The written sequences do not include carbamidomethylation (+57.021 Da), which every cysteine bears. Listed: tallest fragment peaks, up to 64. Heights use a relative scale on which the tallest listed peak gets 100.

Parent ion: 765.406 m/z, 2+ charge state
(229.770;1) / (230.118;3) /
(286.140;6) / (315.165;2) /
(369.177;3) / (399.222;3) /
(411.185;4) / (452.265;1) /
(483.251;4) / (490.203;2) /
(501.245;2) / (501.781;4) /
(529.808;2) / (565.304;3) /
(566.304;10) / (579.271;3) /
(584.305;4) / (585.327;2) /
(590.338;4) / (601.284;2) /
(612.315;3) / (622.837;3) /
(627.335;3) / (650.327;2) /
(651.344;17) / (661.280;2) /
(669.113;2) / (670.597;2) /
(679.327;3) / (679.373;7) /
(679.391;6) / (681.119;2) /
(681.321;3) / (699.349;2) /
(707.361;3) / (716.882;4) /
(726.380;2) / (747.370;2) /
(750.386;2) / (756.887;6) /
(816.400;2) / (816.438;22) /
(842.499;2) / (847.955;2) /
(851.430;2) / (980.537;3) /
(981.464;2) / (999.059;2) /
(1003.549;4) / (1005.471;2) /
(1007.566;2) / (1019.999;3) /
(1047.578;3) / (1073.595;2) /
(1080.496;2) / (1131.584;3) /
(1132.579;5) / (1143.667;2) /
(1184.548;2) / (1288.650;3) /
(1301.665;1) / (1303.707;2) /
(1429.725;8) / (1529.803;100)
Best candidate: VEGIESVHLDYIR
Reliability: 99%
Alternative assignments: -
Mods: none
Bonds covered: 7 of 12
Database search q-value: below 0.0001
From protein: Hypothetical lipoprotein (Fjoh_2036, A5FIA1)
Residues: 150-162
Protein's organism: Flavobacterium johnsoniae
Precursor neutral mass: 1528.797 Da
Fragment ions: precursor 1529.803; y6 816.438; y11++ 651.344; y4 566.304; y5 679.373; b3 286.140; precursor-NH3++ 756.887; y8++ 501.781; b4 399.222; y9 1131.584; y10++ 622.837; y12-NH3++ 707.361; b8 851.430; y11 1301.665

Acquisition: Species: Flavobacterium johnsoniae. Sample details: medium: CYE medium. Digestion protease: trypsin. Mass spectrometer: timsTOF Pro.